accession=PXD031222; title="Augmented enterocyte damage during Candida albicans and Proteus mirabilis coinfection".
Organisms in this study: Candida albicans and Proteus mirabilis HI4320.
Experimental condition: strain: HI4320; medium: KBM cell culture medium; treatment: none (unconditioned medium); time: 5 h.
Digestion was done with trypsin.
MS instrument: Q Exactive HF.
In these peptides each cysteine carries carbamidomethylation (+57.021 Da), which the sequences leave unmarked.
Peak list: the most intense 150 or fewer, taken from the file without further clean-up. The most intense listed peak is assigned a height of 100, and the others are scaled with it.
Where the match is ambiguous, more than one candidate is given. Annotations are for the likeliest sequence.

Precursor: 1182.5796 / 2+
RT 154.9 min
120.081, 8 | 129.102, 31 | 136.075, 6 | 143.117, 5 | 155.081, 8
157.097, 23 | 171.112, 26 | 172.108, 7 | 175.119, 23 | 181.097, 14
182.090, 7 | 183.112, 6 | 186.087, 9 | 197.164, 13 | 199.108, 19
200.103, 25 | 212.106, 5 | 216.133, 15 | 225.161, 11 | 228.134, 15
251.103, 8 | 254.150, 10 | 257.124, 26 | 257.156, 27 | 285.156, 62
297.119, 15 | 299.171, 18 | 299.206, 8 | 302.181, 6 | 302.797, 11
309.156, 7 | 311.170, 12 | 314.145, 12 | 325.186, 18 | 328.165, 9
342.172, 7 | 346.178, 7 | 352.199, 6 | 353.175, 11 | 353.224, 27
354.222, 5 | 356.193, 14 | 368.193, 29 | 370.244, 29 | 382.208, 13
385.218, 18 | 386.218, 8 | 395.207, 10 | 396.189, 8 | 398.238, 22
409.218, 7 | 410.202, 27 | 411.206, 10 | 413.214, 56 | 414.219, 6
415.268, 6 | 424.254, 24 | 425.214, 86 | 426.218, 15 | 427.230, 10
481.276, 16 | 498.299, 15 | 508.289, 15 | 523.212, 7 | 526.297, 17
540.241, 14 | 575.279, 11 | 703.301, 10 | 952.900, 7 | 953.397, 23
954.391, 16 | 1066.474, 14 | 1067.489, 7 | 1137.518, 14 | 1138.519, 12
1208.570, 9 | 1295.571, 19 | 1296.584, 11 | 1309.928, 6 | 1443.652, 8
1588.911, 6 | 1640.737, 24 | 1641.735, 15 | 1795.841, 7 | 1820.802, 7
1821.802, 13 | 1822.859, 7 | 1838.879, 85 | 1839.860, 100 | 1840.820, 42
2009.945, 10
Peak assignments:
- 175.12: y1+ +R
- 425.21: y3+ +SY
- 540.24: y4+ +D
- 703.30: y5+ +Y
- 953.40: y7+ +SY
- 1066.47: y8+ +I
- 1137.52: y9+ +A
- 1208.57: y10+ +A
- 1640.74: y14+
- 1838.88: y16+ +PT
- 157.10: b2+ +GV
- 285.16: b3+ +Q
- 356.19: b4+ +A
- 413.21: b5+ +G
- 526.30: b6+ +I
- 523.21: y4-NH3+
- 395.21: b5-H2O+
- 396.19: b5-NH3+
- 508.29: b6-H2O+
- 2009.95: b20-NH3+
- 129.10: a2+
- 257.16: a3+
- 385.22: a5+
- 498.30: a6+
- 143.12: int(GI-CO)
- 171.11: int(GI)
- 172.11: int(QA-CO)
- 181.10: int(PT-H2O)
- 199.11: int(PT)
- 200.10: int(QA)
- 228.13: int(VQ)
- 251.10: int(SY)
- 257.12: int(QAG)
- 299.17: int(VQA)
- 328.17: int(PTF-H2O)
- 346.18: int(PTF)
- 575.28: int(PTFSAA)
- 120.08: Imm-F
- 136.08: Imm-Y
- 386.22: a5+ iso1
- 414.22: b5+ iso1
- 426.22: y3+ iso1
- 954.39: y7+ iso1
- 1138.52: y9+ iso1
- 1641.74: y14+ iso1
What it could be:
1) GVQAGIPTPTFSAAISYYDSYR (0.99)
PTMs: none
Formula: C108H158N26O34
Intensity explained: 57%
Protein match: 6-phosphogluconate dehydrogenase, decarboxylating (gnd, B4ESZ4)
Protein positions: 411-432
Taxon: Proteus mirabilis
Cleavage: one end was not made by the enzyme
Order not shown by the fragments: G1-V2, P7-T8, P9-S12, S16-Y17, S20-Y21